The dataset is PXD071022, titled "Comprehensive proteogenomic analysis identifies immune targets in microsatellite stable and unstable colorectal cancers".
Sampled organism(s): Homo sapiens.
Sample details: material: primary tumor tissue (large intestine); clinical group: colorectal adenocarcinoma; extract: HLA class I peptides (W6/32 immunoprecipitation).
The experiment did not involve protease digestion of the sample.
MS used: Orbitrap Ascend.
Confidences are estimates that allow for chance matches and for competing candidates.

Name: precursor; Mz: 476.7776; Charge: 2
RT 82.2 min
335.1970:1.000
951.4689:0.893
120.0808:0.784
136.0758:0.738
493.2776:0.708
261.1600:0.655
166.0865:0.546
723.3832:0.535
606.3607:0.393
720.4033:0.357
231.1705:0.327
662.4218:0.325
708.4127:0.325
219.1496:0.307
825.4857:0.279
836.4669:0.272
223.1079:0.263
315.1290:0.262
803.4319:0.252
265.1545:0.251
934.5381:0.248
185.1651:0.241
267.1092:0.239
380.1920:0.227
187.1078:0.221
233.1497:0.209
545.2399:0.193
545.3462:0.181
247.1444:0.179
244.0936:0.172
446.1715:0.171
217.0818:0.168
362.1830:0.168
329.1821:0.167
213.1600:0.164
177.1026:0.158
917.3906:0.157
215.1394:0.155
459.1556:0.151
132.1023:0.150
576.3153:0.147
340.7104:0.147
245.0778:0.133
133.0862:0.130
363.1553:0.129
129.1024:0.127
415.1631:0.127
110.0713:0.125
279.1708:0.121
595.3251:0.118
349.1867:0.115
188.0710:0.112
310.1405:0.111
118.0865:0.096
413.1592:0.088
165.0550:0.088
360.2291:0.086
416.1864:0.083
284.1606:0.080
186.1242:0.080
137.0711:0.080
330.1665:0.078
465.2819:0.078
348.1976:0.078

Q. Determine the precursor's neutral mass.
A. That works out to 951.541 Da: (m/z − 1.00728) × 2.

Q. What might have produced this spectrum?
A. HELLINTL
Est. probability: 99%

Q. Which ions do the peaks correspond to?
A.
493.2776 → b4+
606.3607 → b5+
720.4033 → b6+
267.1092 → b2+
380.1920 → b3+
233.1497 → y2+
247.1444 → b4++
362.1830 → b3-H2O+
329.1821 → y3-H2O+
215.1394 → y2-H2O+
132.1023 → y1+
110.0713 → imm(H)
330.1665 → y3-NH3+
465.2819 → a4+

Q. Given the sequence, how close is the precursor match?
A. Compared with the calculated m/z (476.7767), the error amounts to +1.8 ppm.

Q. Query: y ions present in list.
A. y1 and y2.